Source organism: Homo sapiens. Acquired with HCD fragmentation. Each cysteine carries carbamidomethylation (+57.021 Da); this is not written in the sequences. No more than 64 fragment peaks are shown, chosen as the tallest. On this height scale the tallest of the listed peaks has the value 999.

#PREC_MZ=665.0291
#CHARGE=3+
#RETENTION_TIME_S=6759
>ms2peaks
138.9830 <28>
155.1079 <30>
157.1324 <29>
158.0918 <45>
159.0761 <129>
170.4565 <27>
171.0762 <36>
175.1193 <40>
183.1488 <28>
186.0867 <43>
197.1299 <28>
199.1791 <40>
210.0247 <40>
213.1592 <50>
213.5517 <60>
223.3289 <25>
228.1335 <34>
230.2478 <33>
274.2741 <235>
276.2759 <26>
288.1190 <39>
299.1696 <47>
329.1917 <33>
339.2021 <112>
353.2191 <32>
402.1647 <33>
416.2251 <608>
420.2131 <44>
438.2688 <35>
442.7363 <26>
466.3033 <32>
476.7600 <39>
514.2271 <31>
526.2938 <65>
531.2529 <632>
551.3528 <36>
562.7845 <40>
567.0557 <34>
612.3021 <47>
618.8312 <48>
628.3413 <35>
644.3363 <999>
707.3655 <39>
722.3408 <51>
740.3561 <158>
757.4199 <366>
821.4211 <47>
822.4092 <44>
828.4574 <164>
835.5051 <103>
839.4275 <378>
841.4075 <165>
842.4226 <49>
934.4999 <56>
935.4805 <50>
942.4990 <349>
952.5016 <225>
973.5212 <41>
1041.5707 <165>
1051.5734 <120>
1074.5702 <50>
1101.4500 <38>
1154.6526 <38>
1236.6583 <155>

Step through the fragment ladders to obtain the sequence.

The precursor appears at m/z 665.0291 with charge 3+; its neutral mass is 1992.065 Da.

y-ion series, C-terminus onward, starting at 19.018 (water plus a proton):
y1 175.1193: +156.1015 = R
y3 329.1917: +154.0724 = tentatively G + P, order unknown
y4 416.2251: +87.0334 = S
y5 531.2529: +115.0278 = maybe D
y6 644.3363: +113.0834 = L/I
y7 757.4199: +113.0836 = L/I
y8 828.4574: +71.0375 = A
y9 942.4990: +114.0416 = N
y10 1041.5707: +99.0717 = V
y11 1154.6526: +113.0819 = L/I
Beyond the last y ion, up to the whole peptide (MH+): 838.42 = a gap (residues unknown)

b ions: N-terminus first, starting mass one proton (1.007):
b2 159.0761: +158.0688 = tentatively A + S, or G + T, order unknown
b3 288.1190: +129.0429 = E
b4 402.1647: +114.0457 = N
b6 612.3021: +210.1374 = tentatively L/I + P, order unknown
b7 740.3561: +128.0540 = Q
b8 839.4275: +99.0714 = V
b9 952.5016: +113.0741 = L/I
b10 1051.5734: +99.0718 = V
b12 1236.6583: +185.0849 = tentatively A + N, or G + Q, order unknown

Sequence with mass gaps: {158.0688}EN{210.1374}QVLVNALL{115.0278}S{154.0724}R. Each L may be isoleucine.

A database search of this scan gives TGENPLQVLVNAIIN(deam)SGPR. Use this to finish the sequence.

158.0688 Da is TG, whose residues add up to 158.069.
210.1374 Da is PL, whose residues add up to 210.137.
115.0278 Da is N(deam), whose residues add up to 115.027.
154.0724 Da is GP, whose residues add up to 154.074.
Its calculated mass is 1992.064 Da, and the precursor gives 1992.065.

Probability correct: 99%
Assignments:
158.0918,y1-NH3
159.0761,b2
175.1193,y1
186.0867,int(NA)
213.1592,int(VL)
228.1335,int(QV)
288.1190,b3
299.1696,int(NAI)
329.1917,y3
339.2021,int(PLQ)
402.1647,b4
416.2251,y4
438.2688,int(PLQV)
514.2271,y5-NH3
531.2529,y5
551.3528,int(PLQVL)
612.3021,b6
644.3363,y6
722.3408,b7-H2O
740.3561,b7
757.4199,y7
821.4211,b8-H2O
828.4574,y8
839.4275,b8
934.4999,b9-H2O
935.4805,b9-NH3
942.4990,y9
952.5016,b9
1041.5707,y10
1051.5734,b10
1154.6526,y11
1236.6583,b12